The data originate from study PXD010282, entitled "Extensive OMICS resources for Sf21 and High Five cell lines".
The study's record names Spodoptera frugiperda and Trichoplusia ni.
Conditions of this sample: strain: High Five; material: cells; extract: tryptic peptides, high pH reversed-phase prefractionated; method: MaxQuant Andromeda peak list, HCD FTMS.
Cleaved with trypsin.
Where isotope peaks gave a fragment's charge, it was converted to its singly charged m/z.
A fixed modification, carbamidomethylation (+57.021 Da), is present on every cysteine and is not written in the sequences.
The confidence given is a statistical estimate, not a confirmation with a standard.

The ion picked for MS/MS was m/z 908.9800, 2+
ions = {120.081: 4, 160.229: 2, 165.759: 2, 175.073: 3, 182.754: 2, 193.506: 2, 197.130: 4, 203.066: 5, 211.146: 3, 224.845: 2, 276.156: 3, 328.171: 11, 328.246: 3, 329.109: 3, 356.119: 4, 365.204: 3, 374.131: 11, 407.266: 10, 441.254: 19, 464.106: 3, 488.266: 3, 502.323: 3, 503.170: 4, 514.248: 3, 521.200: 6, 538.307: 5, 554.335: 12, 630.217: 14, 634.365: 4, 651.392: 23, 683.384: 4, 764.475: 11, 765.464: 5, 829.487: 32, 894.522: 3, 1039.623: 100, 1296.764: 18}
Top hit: SDGNFGSIPLPVMLIEK [probable, 90%]
Modifications: none; Chemical formula: C82H133N19O25S; Error: +0.8 ppm; Backbone bonds with an ion: 7 of 16; Order taken from the database: S1-D2, G3-N4, G6-I8, P9-L10, P11-M13, E16-K17
Annotation: 120.081 is F immonium, 175.073 is a2, 197.130 is internal PV, 203.066 is b2, 211.146 is internal IP, 276.156 is y2, 328.171 is internal PVM, 356.119 is b4-H2O, 374.131 is b4, 407.266 is internal PLPV, 441.254 is internal LPVM, 502.323 is y4, 521.200 is b5, 538.307 is internal PLPVM, 554.335 is internal PVMLI, 651.392 is internal PLPVML, 683.384 is internal PVMLIE, 829.487 is y7, 1039.623 is y9, 1296.764 is y12